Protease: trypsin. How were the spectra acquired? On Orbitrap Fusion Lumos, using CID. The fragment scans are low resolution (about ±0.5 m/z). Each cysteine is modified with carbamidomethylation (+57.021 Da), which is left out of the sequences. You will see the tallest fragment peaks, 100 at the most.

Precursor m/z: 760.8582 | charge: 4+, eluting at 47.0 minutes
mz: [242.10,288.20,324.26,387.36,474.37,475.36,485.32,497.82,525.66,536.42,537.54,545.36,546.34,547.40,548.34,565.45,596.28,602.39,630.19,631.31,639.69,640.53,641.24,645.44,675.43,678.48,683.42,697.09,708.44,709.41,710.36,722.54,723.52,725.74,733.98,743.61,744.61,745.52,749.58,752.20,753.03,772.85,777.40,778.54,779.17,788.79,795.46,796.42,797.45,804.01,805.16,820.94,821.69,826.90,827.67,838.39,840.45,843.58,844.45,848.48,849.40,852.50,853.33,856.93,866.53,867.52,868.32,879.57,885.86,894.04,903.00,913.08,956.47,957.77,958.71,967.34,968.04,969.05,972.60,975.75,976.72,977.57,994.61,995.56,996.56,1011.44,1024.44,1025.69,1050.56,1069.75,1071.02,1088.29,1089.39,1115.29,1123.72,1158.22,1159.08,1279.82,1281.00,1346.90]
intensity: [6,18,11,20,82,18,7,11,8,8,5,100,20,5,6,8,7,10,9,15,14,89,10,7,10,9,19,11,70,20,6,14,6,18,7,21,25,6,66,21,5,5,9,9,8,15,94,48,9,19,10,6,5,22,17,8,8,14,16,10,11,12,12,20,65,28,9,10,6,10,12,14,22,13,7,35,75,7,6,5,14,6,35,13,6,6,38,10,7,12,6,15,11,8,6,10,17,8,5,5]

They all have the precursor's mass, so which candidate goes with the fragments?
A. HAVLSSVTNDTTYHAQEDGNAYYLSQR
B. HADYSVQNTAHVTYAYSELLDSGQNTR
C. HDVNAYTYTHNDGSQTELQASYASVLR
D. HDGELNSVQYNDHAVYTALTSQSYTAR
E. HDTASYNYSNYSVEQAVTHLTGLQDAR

Option C: HDVNAYTYTHNDGSQTELQASYASVLR. The counts of b and y ions that match are 12 for A, 10 for B, 29 for C, 15 for D and 12 for E.

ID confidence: secure, 99%
What each peak is: 288.20 (y2), 387.36 (y3), 474.37 (y4), 545.36 (y5), 708.44 (y6), 795.46 (y7), 866.53 (y8), 994.61 (y9), 497.82 (y9 2+), 852.50 (b15 2+), 903.00 (b16 2+), 967.34 (b17 2+), 1024.44 (b18 2+), 1088.29 (b19 2+), 1123.72 (b20 2+), 749.58 (b20 3+), 956.47 (b26 3+), 848.48 (y8-H2O), 843.58 (b15-H2O 2+), 894.04 (b16-H2O 2+), 1158.22 (b21-H2O 2+), 324.26 (a3), 778.54 (b21 3+ or y7-NH3), 475.36 (y4 isotope), 546.34 (y5 isotope), 709.41 (y6 isotope), 796.42 (y7 isotope), 867.52 (y8 isotope), 995.56 (y9 isotope)